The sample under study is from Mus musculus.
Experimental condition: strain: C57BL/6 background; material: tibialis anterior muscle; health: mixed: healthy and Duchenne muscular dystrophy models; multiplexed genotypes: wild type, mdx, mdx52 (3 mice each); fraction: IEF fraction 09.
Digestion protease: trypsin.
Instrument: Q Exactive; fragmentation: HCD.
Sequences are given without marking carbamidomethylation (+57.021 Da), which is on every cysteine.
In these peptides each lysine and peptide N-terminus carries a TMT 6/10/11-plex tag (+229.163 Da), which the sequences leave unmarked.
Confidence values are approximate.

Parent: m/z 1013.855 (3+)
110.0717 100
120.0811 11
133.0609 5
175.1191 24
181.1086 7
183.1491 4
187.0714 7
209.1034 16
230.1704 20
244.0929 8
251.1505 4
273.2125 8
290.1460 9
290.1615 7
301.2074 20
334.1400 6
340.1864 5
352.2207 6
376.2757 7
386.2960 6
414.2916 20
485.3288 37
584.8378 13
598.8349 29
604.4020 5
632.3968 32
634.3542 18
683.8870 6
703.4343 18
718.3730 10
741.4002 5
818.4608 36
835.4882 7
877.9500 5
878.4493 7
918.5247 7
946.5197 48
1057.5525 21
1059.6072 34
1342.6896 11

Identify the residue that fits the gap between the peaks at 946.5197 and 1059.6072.
The match is leucine or isoleucine (L/I): gap 113.0875, residue mass 113.0841.

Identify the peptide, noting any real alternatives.
AIAFADQLHAVDTDGVEPLESVLEDR (confidence 99%)

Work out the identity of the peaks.
110.0717,immonium H
120.0811,immonium F
175.1191,y(1)
181.1086,int(HA-28)
187.0714,int(AD)
209.1034,int(HA)
230.1704,whole tag
244.0929,int(DQ)
251.1505,int(LH)
273.2125,a(1)
290.1460,y(2)
301.2074,b(1)
334.1400,int(FAD)
340.1864,int(EPL)
386.2960,a(2)
414.2916,b(2)
485.3288,b(3)
598.8349,b(9)(2+)
604.4020,a(4)
632.3968,b(4)
634.3542,b(10)(2+)
683.8870,b(11)(2+)
703.4343,b(5)
718.3730,y(6)
741.4002,b(12)(2+)
818.4608,b(6)
877.9500,b(15)(2+)
878.4493,b(15)(2+) iso1
918.5247,a(7)
946.5197,b(7)
1057.5525,y(9)
1059.6072,b(8)
1342.6896,y(12)

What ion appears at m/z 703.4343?
What appears at m/z 703.4343 is b(5), namely the first 5 residues (AIAFA), charge 1+.

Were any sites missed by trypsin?
No site was missed.

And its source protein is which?
Glutamyl-tRNA(Gln) amidotransferase subunit C, mitochondrial (Gatc, Q8CBY0), residues 78 to 103.